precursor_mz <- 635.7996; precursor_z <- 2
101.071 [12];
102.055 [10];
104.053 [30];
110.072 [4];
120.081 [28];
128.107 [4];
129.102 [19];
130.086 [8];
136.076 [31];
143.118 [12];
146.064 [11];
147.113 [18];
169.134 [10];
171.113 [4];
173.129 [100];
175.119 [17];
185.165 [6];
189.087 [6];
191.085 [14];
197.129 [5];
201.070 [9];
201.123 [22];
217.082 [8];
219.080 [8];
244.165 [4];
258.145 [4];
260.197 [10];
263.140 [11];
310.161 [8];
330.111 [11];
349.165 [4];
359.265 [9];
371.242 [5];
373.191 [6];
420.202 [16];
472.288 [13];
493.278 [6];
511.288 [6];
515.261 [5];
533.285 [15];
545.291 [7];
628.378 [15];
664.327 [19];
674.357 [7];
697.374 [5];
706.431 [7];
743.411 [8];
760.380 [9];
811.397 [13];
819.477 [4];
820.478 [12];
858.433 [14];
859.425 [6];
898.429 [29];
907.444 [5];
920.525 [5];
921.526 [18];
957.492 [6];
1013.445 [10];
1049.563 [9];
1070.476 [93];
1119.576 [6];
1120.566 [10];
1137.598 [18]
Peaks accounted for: y1 at 175.119 | y2 at 349.165 | y3 at 420.202 | y4 at 533.285 | y5 at 664.327 | y6 at 811.397 | y7 at 898.429 | y9 at 1070.476 | b2 at 201.123 | b3 at 258.145 | a2 at 173.129 | imm M at 104.053 | imm F at 120.081
Best candidate: TVGDSFMIAC(pam)R
Chance of being right: 90%
Competing matches: none in contention
Mods: propionamide on C10 | Elemental formula: C53H87N15O17S2 | Calculated mass: 1269.5846 Da | Precursor error: +0.1 ppm | Explained intensity: 45% | Order not shown by the fragments: T1-V2

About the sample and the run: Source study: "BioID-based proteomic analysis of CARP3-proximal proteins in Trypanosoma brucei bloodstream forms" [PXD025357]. The biological material was derived from Trypanosoma brucei. The peptides come from proteins digested with trypsin. MS used: Q Exactive. These are deconvoluted peaks, so an ion of higher charge, the precursor included, can appear at its 1+ m/z.